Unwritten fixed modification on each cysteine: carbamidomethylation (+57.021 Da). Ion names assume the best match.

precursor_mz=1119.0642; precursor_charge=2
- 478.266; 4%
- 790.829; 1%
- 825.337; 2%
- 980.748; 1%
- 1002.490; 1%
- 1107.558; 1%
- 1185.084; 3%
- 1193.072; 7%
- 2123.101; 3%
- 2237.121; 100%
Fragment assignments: 478.266 -> y4, 825.337 -> b8, 1002.490 -> b19(2+), 2237.121 -> parent
ID: DGAHESLDPAIVRPVSDPFSK
Conf.: 60%
Measured neutral mass: 2236.114 Da

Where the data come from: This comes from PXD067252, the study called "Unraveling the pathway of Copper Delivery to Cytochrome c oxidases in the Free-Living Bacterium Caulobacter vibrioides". The origin of the sample is Caulobacter vibrioides NA1000. The proteins had been digested by trypsin. Mass spectrometer used: timsTOF Pro.